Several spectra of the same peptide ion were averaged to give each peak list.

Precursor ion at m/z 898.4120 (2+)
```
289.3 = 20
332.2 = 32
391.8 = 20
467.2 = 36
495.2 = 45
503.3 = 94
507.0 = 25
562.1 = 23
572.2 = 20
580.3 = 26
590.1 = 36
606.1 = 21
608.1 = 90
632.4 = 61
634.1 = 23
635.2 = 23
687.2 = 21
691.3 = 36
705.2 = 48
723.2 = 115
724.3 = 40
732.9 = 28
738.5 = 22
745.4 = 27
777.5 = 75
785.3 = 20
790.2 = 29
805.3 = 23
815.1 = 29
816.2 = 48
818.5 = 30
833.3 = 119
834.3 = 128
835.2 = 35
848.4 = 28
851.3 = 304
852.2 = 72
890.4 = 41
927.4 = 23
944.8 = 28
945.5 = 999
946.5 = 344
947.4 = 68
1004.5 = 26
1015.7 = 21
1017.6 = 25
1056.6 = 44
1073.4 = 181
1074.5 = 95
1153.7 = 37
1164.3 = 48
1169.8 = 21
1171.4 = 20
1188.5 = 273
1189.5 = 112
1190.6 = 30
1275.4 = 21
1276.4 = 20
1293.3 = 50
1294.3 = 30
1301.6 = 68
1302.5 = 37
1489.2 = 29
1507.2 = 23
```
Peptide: TDDYLDQPCLETINR
Reliability: very high, 99%
Mods: none | Explained intensity: 81% | Backbone bonds with an ion: 10 of 14 | Source protein: Rab GDP dissociation inhibitor alpha (Gdi1, P50398) | Protein positions: 194-208 | Taxon: Rattus norvegicus | Order not shown by the fragments: T1-D3, T12-I13, N14-R15
Explained peaks: y2 at 289.3, b3 at 332.2, a4 at 467.2, b4 at 495.2, y4 at 503.3, a5 at 580.3, b5-H2O at 590.1, b5 at 608.1, y5 at 632.4, b6-H2O at 705.2, b6 at 723.2, b6 13C at 724.3, y12++ at 732.9, y6 at 745.4, b7-H2O at 833.3, b7-NH3 at 834.3, b7-NH3 13C at 835.2, y7 at 848.4, b7 at 851.3, b7 13C at 852.2, y8-H2O at 927.4, y8 at 945.5, y8 13C at 946.5, y9-NH3 at 1056.6, y9 at 1073.4, y9 13C at 1074.5, b10 at 1164.3, y10-NH3 at 1171.4, y10 at 1188.5, y10 13C at 1189.5, b11-H2O at 1275.4, b11 at 1293.3, b11 13C at 1294.3, y11 at 1301.6, y11 13C at 1302.5

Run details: Sample species: Rattus norvegicus. How were the ions fragmented? By CID. Fragment tolerance: 0.5 m/z.